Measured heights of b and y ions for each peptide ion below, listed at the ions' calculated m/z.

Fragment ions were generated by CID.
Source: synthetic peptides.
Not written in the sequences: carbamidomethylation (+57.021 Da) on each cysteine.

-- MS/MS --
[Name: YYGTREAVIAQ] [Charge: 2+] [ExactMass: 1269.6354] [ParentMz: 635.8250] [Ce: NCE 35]
| Product m/z | rel_int | Annotation |
| ---: | ---: | ---: |
| 218.114 | 24 | y2 |
| 327.134 | 8 | b2 |
| 331.198 | 19 | y3 |
| 384.155 | 2 | b3 |
| 421.196 | 30 | b7++ |
| 430.266 | 8 | y4 |
| 444.251 | 3 | y8++ |
| 470.730 | 2 | b8++ |
| 472.762 | 2 | y9++ |
| 485.203 | 3 | b4 |
| 501.303 | 3 | y5 |
| 527.272 | 11 | b9++ |
| 554.293 | 9 | y10++ |
| 562.790 | 24 | b10++ |
| 770.347 | 3 | b6 |
| 786.447 | 2 | y7 |
| 841.384 | 15 | b7 |
| 887.495 | 2 | y8 |
| 940.452 | 66 | b8 |
| 944.516 | 17 | y9 |
| 1053.536 | 100 | b9 |
| 1124.573 | 56 | b10 |

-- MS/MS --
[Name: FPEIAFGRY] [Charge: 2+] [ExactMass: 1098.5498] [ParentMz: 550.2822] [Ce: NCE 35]
| Product m/z | rel_int | Annotation |
| ---: | ---: | ---: |
| 182.081 | 55 | y1 |
| 245.128 | 14 | b2 |
| 271.640 | 3 | y4++ |
| 338.182 | 3 | y2 |
| 374.171 | 28 | b3 |
| 395.204 | 31 | y3 |
| 428.222 | 3 | y7++ |
| 459.745 | 68 | b8++ |
| 476.748 | 100 | y8++ |
| 487.255 | 23 | b4 |
| 542.272 | 62 | y4 |
| 558.292 | 3 | b5 |
| 613.309 | 66 | y5 |
| 705.361 | 6 | b6 |
| 726.393 | 34 | y6 |
| 762.382 | 2 | b7 |
| 855.436 | 37 | y7 |
| 918.483 | 63 | b8 |
| 952.489 | 6 | y8 |

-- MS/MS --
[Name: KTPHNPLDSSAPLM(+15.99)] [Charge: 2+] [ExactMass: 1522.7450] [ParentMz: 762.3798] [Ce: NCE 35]
| Product m/z | rel_int | Annotation |
| ---: | ---: | ---: |
| 279.137 | 3 | y2 |
| 376.190 | 66 | y3 |
| 447.227 | 8 | y4 |
| 464.262 | 5 | b4 |
| 534.259 | 2 | y5 |
| 574.788 | 3 | b11++ |
| 578.305 | 13 | b5 |
| 621.291 | 10 | y6 |
| 623.315 | 9 | b12++ |
| 647.808 | 7 | y12++ |
| 675.357 | 2 | b6 |
| 679.857 | 46 | b13++ |
| 698.332 | 4 | y13++ |
| 736.318 | 3 | y7 |
| 788.441 | 4 | b7 |
| 903.468 | 23 | b8 |
| 946.455 | 27 | y9 |
| 990.500 | 5 | b9 |
| 1060.498 | 6 | y10 |
| 1077.532 | 8 | b10 |
| 1148.569 | 100 | b11 |
| 1294.610 | 10 | y12 |
| 1358.706 | 5 | b13 |

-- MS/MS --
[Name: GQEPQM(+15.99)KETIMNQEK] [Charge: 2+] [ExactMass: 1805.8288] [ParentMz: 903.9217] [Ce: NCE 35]
| Product m/z | rel_int | Annotation |
| ---: | ---: | ---: |
| 404.214 | 4 | y3 |
| 518.257 | 7 | y4 |
| 540.241 | 5 | b5 |
| 645.297 | 4 | b11++ |
| 649.297 | 16 | y5 |
| 687.277 | 4 | b6 |
| 702.318 | 2 | b12++ |
| 746.860 | 100 | y12++ |
| 762.381 | 9 | y6 |
| 766.348 | 5 | b13++ |
| 811.382 | 12 | y13++ |
| 815.372 | 5 | b7 |
| 830.869 | 9 | b14++ |
| 863.429 | 35 | y7 |
| 875.411 | 2 | y14++ |
| 944.414 | 4 | b8 |
| 992.472 | 9 | y8 |
| 1120.567 | 7 | y9 |
| 1158.546 | 9 | b10 |
| 1267.602 | 4 | y10 |
| 1289.586 | 4 | b11 |
| 1403.629 | 4 | b12 |
| 1492.713 | 7 | y12 |
| 1531.688 | 4 | b13 |

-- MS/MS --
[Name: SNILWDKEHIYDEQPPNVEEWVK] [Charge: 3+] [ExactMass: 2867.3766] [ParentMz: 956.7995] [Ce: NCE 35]
| Product m/z | rel_int | Annotation |
| ---: | ---: | ---: |
| 315.166 | 4 | b3 |
| 428.250 | 6 | b4 |
| 429.229 | 2 | b7++ |
| 432.261 | 2 | y3 |
| 452.232 | 2 | y7++ |
| 500.759 | 5 | y8++ |
| 549.285 | 24 | y9++ |
| 561.303 | 4 | y4 |
| 562.280 | 8 | b9++ |
| 613.314 | 6 | y10++ |
| 614.330 | 8 | b5 |
| 618.822 | 7 | b10++ |
| 690.346 | 7 | y5 |
| 700.354 | 9 | b11++ |
| 729.357 | 9 | b6 |
| 735.349 | 3 | y12++ |
| 757.867 | 19 | b12++ |
| 789.414 | 4 | y6 |
| 816.881 | 8 | y13++ |
| 822.389 | 12 | b13++ |
| 857.452 | 6 | b7 |
| 873.423 | 4 | y14++ |
| 886.418 | 64 | b14++ |
| 903.457 | 16 | y7 |
| 934.944 | 26 | b15++ |
| 941.952 | 11 | y15++ |
| 983.471 | 3 | b16++ |
| 986.494 | 4 | b8 |
| 1000.510 | 15 | y8 |
| 1006.473 | 2 | y16++ |
| 1040.492 | 6 | b17++ |
| 1090.026 | 2 | b18++ |
| 1097.563 | 100 | y9 |
| 1123.553 | 7 | b9 |
| 1128.034 | 8 | y18++ |
| 1154.548 | 7 | b19++ |
| 1219.069 | 9 | b20++ |
| 1221.074 | 10 | y19++ |
| 1225.621 | 5 | y10 |
| 1236.637 | 9 | b10 |
| 1277.616 | 8 | y20++ |
| 1312.109 | 2 | b21++ |
| 1334.158 | 3 | y21++ |
| 1354.664 | 13 | y11 |
| 1361.643 | 8 | b22++ |
| 1399.700 | 8 | b11 |
| 1469.691 | 7 | y12 |
| 1514.727 | 1 | b12 |
| 1632.754 | 5 | y13 |
| 1643.770 | 3 | b13 |
| 1771.829 | 11 | b14 |

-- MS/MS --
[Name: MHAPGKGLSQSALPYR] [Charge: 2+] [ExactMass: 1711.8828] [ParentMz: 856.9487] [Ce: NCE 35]
| Product m/z | rel_int | Annotation |
| ---: | ---: | ---: |
| 269.107 | 16 | b2 |
| 340.144 | 29 | b3 |
| 435.235 | 18 | y3 |
| 548.319 | 5 | y4 |
| 610.343 | 3 | y11++ |
| 619.356 | 3 | y5 |
| 622.313 | 3 | b6 |
| 638.854 | 5 | y12++ |
| 679.334 | 3 | b7 |
| 687.380 | 48 | y13++ |
| 706.388 | 7 | y6 |
| 722.899 | 85 | y14++ |
| 791.428 | 12 | y15++ |
| 792.419 | 5 | b8 |
| 834.447 | 6 | y7 |
| 879.451 | 1 | b9 |
| 921.479 | 15 | y8 |
| 1007.509 | 2 | b10 |
| 1034.563 | 7 | y9 |
| 1091.584 | 46 | y10 |
| 1094.541 | 1 | b11 |
| 1165.578 | 2 | b12 |
| 1219.679 | 4 | y11 |
| 1276.701 | 5 | y12 |
| 1278.662 | 15 | b13 |
| 1373.754 | 100 | y13 |
| 1375.715 | 3 | b14 |
| 1444.791 | 17 | y14 |
| 1538.778 | 1 | b15 |

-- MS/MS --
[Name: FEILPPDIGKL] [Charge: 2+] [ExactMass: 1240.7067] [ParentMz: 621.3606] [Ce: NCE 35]
| Product m/z | rel_int | Annotation |
| ---: | ---: | ---: |
| 277.118 | 26 | b2 |
| 317.218 | 2 | y3 |
| 370.221 | 3 | y7++ |
| 390.202 | 40 | b3 |
| 430.302 | 3 | y4 |
| 483.305 | 2 | y9++ |
| 503.286 | 38 | b4 |
| 555.813 | 2 | b10++ |
| 600.339 | 2 | b5 |
| 642.382 | 3 | y6 |
| 739.435 | 100 | y7 |
| 812.419 | 2 | b7 |
| 852.519 | 19 | y8 |
| 925.503 | 4 | b8 |
| 965.603 | 20 | y9 |

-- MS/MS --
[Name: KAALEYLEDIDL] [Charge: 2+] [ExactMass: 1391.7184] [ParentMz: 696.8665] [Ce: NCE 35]
| Product m/z | rel_int | Annotation |
| ---: | ---: | ---: |
| 247.129 | 21 | y2 |
| 271.176 | 1 | b3 |
| 360.213 | 3 | y3 |
| 384.261 | 8 | b4 |
| 459.750 | 2 | b8++ |
| 475.240 | 7 | y4 |
| 513.303 | 18 | b5 |
| 517.264 | 12 | b9++ |
| 573.806 | 14 | b10++ |
| 604.282 | 11 | y5 |
| 631.319 | 100 | b11++ |
| 676.366 | 19 | b6 |
| 717.367 | 9 | y6 |
| 789.451 | 24 | b7 |
| 880.430 | 13 | y7 |
| 918.493 | 26 | b8 |
| 1009.472 | 5 | y8 |
| 1033.520 | 28 | b9 |
| 1122.557 | 2 | y9 |
| 1146.604 | 62 | b10 |
| 1261.631 | 10 | b11 |
| 1264.631 | 2 | y11 |

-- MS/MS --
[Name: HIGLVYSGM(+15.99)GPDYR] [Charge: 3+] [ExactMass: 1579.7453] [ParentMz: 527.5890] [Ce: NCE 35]
| Product m/z | rel_int | Annotation |
| ---: | ---: | ---: |
| 175.119 | 3 | y1 |
| 251.150 | 6 | b2 |
| 275.635 | 18 | y4++ |
| 304.145 | 24 | y5++ |
| 308.172 | 3 | b3 |
| 338.182 | 53 | y2 |
| 342.197 | 11 | b6++ |
| 377.663 | 36 | y6++ |
| 385.713 | 20 | b7++ |
| 406.174 | 50 | y7++ |
| 414.224 | 9 | b8++ |
| 421.256 | 10 | b4 |
| 449.690 | 80 | y8++ |
| 453.209 | 5 | y3 |
| 487.742 | 88 | b9++ |
| 516.253 | 61 | b10++ |
| 520.324 | 41 | b5 |
| 531.221 | 4 | y9++ |
| 550.262 | 37 | y4 |
| 564.779 | 1 | b11++ |
| 580.756 | 4 | y10++ |
| 607.283 | 100 | y5 |
| 622.292 | 15 | b12++ |
| 665.808 | 2 | y12++ |
| 683.388 | 56 | b6 |
| 703.824 | 15 | b13++ |
| 754.319 | 26 | y6 |
| 770.420 | 22 | b7 |
| 811.340 | 29 | y7 |
| 827.441 | 24 | b8 |
| 898.372 | 15 | y8 |
| 974.476 | 9 | b9 |
| 1031.498 | 6 | b10 |
| 1061.436 | 2 | y9 |

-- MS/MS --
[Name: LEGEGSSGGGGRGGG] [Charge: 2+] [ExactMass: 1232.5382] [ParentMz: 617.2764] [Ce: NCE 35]
| Product m/z | rel_int | Annotation |
| ---: | ---: | ---: |
| 243.134 | 31 | b2 |
| 300.155 | 9 | b3 |
| 331.154 | 3 | y9++ |
| 346.183 | 3 | y4 |
| 403.205 | 16 | y5 |
| 429.198 | 22 | b4 |
| 460.226 | 18 | y6 |
| 467.702 | 2 | y12++ |
| 486.219 | 3 | b5 |
| 496.213 | 100 | y13++ |
| 517.248 | 29 | y7 |
| 522.739 | 16 | b12++ |
| 551.250 | 13 | b13++ |
| 560.734 | 27 | y14++ |
| 573.251 | 9 | b6 |
| 574.269 | 62 | y8 |
| 579.760 | 9 | b14++ |
| 660.284 | 5 | b7 |
| 661.301 | 69 | y9 |
| 717.305 | 5 | b8 |
| 748.333 | 32 | y10 |
| 774.326 | 3 | b9 |
| 805.355 | 100 | y11 |
| 831.348 | 2 | b10 |
| 888.369 | 1 | b11 |
| 934.397 | 13 | y12 |
| 991.419 | 88 | y13 |
| 1044.470 | 2 | b12 |
| 1120.461 | 2 | y14 |